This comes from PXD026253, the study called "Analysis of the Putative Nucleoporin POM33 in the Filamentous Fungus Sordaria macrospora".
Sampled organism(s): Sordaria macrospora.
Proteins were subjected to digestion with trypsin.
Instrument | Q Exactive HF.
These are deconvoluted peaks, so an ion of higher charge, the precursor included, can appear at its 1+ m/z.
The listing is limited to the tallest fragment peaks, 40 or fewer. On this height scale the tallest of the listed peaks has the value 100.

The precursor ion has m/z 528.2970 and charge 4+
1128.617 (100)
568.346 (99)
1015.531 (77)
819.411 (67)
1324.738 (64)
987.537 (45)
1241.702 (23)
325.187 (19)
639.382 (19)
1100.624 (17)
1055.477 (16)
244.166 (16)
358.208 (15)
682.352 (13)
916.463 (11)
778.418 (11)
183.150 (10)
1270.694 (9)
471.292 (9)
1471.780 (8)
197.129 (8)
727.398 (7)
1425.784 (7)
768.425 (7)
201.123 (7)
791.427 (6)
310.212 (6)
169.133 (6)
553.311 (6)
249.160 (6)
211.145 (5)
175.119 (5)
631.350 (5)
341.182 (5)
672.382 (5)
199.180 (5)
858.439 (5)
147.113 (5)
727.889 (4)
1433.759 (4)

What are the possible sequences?
1. RVAPEEHPVLLTEAPINPK, probability 99%

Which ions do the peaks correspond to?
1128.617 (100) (b10)
568.346 (99) (y5)
1015.531 (77) (b9)
819.411 (67) (b7)
1324.738 (64) (b12-H2O)
987.537 (45) (a9)
1241.702 (23) (b11)
325.187 (19) (int. PIN)
639.382 (19) (y6)
1100.624 (17) (a10)
1055.477 (16) (none)
244.166 (16) (y2)
358.208 (15) (y3)
682.352 (13) (b6)
916.463 (11) (b8)
778.418 (11) (none)
183.150 (10) (int. PI-CO)
1270.694 (9) (none)
471.292 (9) (y4)
1471.780 (8) (b13)
197.129 (8) (int. PV)
727.398 (7) (b13-H2O²⁺)
1425.784 (7) (none)
768.425 (7) (y7)
201.123 (7) (none)
791.427 (6) (none)
310.212 (6) (int. PVL)
169.133 (6) (int. PV-CO)
553.311 (6) (b5)
249.160 (6) (none)
211.145 (5) (int. PI)
175.119 (5) (none)
631.350 (5) (none)
341.182 (5) (y3-NH3)
672.382 (5) (none)
199.180 (5) (none)
858.439 (5) (none)
147.113 (5) (y1)
727.889 (4) (b13-NH3²⁺)
1433.759 (4) (none)

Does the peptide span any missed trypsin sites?
1, namely after R1.

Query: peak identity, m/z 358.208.
The ion y3 accounts for m/z 358.208: the last 3 residues (NPK), charge 1+.